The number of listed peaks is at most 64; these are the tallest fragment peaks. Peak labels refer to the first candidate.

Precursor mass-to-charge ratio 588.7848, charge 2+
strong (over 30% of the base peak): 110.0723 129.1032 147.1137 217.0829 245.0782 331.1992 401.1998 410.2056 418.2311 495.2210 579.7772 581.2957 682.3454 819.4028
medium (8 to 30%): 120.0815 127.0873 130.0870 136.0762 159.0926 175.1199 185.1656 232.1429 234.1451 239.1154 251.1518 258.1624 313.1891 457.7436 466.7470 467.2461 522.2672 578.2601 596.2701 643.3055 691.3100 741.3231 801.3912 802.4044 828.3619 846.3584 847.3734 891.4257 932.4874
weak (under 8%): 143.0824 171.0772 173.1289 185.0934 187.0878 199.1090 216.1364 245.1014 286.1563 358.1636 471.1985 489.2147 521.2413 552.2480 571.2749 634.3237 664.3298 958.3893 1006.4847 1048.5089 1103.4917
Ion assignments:
H immonium: 110.07
y1-H2O: 129.10
y1-NH3: 130.09
Y immonium: 136.08
y1: 147.11
internal SP: 185.09
y2-H2O: 216.14
a2: 217.08
y2: 234.15
internal HT: 239.12
b2: 245.08
internal IH: 251.15
y3-H2O: 313.19
y3: 331.20
b3: 358.16
y7 2+: 410.21
y4: 418.23
y8-H2O 2+: 457.74
y8 2+: 466.75
y8 2+ iso1: 467.25
internal HTYS: 489.21
b4: 495.22
y9-H2O 2+: 522.27
b5-H2O: 578.26
parent-H2O 2+: 579.78
y5: 581.30
b5: 596.27
y6-H2O: 664.33
y6: 682.35
b6-H2O: 741.32
y7-H2O: 801.39
y7: 819.40
b7-H2O: 828.36
b7: 846.36
y8: 932.49
Peptide: DEIHTYSPSK
Certainty: very strong
Elemental formula: C51H77N13O19 | Monoisotopic mass: 1175.5459 Da | Error: +7.8 ppm | Matched intensity: 78% | Backbone bonds with an ion: 8 of 9 | Protein: F-box only protein 42 (FBXO42, Q6P3S6) | Position in protein: 208-217 | Organism: Homo sapiens | Precursor neutral mass: 1175.555 Da | Order not fixed by the main ion series: D1-E2

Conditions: The sample was sourced from Homo sapiens. Fragmentation: HCD.